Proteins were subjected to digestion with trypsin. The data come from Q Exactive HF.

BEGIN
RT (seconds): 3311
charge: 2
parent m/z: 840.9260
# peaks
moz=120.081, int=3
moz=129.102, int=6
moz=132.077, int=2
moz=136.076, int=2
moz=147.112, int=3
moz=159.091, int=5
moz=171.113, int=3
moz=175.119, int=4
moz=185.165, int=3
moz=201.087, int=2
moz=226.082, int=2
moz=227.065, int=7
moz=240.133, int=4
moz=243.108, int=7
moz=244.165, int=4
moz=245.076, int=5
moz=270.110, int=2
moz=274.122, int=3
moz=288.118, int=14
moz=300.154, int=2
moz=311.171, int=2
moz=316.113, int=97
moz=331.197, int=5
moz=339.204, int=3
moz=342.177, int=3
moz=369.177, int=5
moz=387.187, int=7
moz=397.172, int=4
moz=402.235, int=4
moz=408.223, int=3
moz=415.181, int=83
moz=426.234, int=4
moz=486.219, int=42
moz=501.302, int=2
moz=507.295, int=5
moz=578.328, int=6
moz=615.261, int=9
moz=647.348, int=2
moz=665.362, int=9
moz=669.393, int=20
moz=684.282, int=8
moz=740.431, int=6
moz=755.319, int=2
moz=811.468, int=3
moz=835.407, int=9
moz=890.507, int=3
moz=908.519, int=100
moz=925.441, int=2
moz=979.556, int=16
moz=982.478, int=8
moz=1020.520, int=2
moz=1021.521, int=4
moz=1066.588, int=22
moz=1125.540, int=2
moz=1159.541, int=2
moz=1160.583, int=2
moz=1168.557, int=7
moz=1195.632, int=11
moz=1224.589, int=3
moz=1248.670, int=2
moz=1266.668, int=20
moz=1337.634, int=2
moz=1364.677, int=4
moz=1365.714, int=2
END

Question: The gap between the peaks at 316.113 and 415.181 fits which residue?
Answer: The gap amounts to 99.068; the matching residue is valine (V) at residue mass 99.068.

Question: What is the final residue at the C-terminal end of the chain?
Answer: Lysine, K.

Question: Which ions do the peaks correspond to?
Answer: {"147.112": "y1 +K", "244.165": "y2 +P", "331.197": "y3 +S", "402.235": "y4 +A", "501.302": "y5 +V", "669.393": "y7 +PA", "740.431": "y8 +A", "811.468": "y9 +A", "908.519": "y10 +P", "979.556": "y11 +A", "1066.588": "y12 +S", "1195.632": "y13 +E", "1266.668": "y14 +A", "245.076": "b2 +[Acetyl]-SD", "316.113": "b3 +A", "415.181": "b4 +V", "486.219": "b5 +A", "615.261": "b6 +E", "129.102": "y1-H2O", "890.507": "y10-H2O", "227.065": "b2-H2O", "397.172": "b4-H2O", "684.282": "b7-H2O", "755.319": "b8-H2O", "288.118": "a3", "387.187": "a4", "171.113": "int AV", "201.087": "int AE", "240.133": "int APA", "300.154": "int VAE", "311.171": "int APAA", "339.204": "int APAV", "408.223": "int PAAPA", "426.234": "int PAVAS", "507.295": "int PAAPAV"}

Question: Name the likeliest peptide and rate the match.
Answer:
- [Acetyl]-SDAVAESAPAAPAVASPK | 99%
Likely interfering peptide: LC[Carbamidomethyl]AESIKNNEPVWFGC[Carbamidomethyl]EVSKR, 3+, precursor 841.74. Ions: y1 175.119, b2 274.122, y7 835.407, y8 982.478, b10 1159.541, y9 1168.557, y11 1364.677